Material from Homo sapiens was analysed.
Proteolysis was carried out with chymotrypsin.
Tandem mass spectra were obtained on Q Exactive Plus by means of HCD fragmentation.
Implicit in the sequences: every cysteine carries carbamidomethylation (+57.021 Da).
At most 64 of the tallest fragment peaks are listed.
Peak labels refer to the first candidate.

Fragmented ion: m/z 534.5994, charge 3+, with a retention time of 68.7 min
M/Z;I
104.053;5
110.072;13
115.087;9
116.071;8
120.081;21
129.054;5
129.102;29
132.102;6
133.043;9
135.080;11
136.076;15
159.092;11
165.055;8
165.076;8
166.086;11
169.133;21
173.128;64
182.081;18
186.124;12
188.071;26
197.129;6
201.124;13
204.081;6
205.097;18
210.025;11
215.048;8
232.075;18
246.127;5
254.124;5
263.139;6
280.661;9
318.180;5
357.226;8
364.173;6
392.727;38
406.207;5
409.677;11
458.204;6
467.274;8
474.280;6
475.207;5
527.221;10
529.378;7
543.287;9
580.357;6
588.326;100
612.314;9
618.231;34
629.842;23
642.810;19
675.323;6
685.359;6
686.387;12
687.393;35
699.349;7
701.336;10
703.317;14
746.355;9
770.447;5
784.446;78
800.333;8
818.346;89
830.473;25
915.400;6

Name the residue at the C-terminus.
Tryptophan, i.e. W.

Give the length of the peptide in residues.
It contains 13 residues.

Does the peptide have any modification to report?
No reportable modification.

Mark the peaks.
y1 at 205.10, y2 at 318.18, y3 at 474.28, y4 at 588.33, y5 at 687.39, y6 at 784.45, y6 2+ at 392.73, y11 2+ at 701.34, b2 at 201.12, b3 at 357.23, b5 at 543.29, b6 at 703.32, b7 at 818.35, b7 2+ at 409.68, b8 at 915.40, b8 2+ at 458.20, b11 2+ at 642.81, b12 2+ at 699.35, b5-H2O 2+ at 263.14, b7-H2O at 800.33, a2 at 173.13, a6 at 675.32, internal-PV-CO at 169.13, internal-PV at 197.13, internal-PVNR at 467.27, internal-PVNRL at 580.36, immonium C(cam) at 133.04, immonium W at 159.09

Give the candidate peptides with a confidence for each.
SIREGCDPVNRLW
Conf.: 99%
Alternatives: none close

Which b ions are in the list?
b2, b3, b5, b6, b7, b8, b11 and b12.